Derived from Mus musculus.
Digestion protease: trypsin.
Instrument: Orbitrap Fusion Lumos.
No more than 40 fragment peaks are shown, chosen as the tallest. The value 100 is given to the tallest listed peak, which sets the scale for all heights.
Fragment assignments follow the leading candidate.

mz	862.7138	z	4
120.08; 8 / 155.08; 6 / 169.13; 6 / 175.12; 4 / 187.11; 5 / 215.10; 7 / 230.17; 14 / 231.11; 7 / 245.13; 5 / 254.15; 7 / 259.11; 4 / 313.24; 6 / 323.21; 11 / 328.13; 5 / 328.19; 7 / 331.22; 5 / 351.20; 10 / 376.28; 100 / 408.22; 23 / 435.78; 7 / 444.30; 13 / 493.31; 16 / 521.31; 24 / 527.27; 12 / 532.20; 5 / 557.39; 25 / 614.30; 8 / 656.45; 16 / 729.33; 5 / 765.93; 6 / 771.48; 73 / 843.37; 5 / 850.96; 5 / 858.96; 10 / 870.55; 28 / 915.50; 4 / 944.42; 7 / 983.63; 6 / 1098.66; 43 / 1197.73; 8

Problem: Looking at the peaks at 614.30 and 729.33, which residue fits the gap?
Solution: The gap comes to 115.03. The residue that fits is aspartate (D), residue mass 115.03.

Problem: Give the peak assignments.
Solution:
- y(1), 376.28
- y(2), 527.27
- y(3), 614.30
- y(4), 729.33
- y(5), 843.37
- y(6), 944.42
- b(1), 331.22
- b(2), 444.30
- b(3), 557.39
- b(4), 656.45
- b(5), 771.48
- b(6), 870.55
- b(7), 983.63
- b(8), 1098.66
- b(9), 1197.73
- int(PG), 155.08
- int(VD-28), 187.11
- int(VD), 215.10
- int(PF), 245.13
- int(VPG), 254.15
- int(IVD), 328.19
- int(VPGP), 351.20
- int(PGPVG), 408.22
- int(PGPVGI), 521.31
- F immonium, 120.08
- intact tag, 230.17

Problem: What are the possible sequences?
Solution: (tmt)-TIIVDVLDVPGPVGIPFLSDNLTNDSC(triox)K(tmt)
Est. probability: 0.90

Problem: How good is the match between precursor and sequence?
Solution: With a calculated m/z of 862.7138, the error comes to 0.0 ppm.

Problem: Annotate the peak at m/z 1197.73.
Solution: The peak at m/z 1197.73 is the ion b(9), which here means the first 9 residues (TIIVDVLDV), charge 1+.

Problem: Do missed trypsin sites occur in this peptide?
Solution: The peptide contains none.

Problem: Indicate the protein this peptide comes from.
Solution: Titin (Ttn, A2ASS6), residues 18396 to 18423.